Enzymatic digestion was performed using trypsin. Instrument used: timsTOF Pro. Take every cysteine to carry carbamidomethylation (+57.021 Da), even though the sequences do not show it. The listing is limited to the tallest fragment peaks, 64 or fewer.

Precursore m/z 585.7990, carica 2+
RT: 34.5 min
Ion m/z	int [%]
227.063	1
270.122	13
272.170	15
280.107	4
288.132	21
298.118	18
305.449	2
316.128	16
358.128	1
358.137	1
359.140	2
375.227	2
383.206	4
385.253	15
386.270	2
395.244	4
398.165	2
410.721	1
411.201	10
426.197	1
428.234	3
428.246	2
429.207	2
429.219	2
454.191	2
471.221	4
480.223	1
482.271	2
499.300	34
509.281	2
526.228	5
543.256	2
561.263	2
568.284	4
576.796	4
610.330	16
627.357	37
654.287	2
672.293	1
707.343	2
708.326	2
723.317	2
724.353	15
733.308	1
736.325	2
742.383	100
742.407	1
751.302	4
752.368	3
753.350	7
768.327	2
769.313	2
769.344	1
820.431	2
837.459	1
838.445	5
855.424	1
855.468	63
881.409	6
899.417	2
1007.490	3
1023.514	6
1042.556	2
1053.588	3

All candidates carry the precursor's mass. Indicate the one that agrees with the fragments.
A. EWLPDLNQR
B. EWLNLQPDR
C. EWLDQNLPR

Option C, EWLDQNLPR. How many b and y ions match? 5 for A, 6 for B and 11 for C.

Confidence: near certain, 99%
Annotation: 272.170 [y2], 288.132 [a2], 298.118 [b2-H2O], 316.128 [b2], 358.137 [DQN internal], 385.253 [y3], 411.201 [b3-H2O], 428.234 [y7²⁺], 429.219 [b3], 471.221 [LDQN internal], 482.271 [y4-NH3], 499.300 [y4], 526.228 [b4-H2O], 543.256 [WLDQ internal], 576.796 [parent-H2O²⁺], 610.330 [y5-NH3], 627.357 [y5], 654.287 [b5-H2O], 672.293 [b5], 742.383 [y6], 768.327 [b6-H2O], 769.313 [b6-NH3], 837.459 [y7-H2O], 838.445 [y7-NH3], 855.468 [y7], 881.409 [b7-H2O], 899.417 [b7]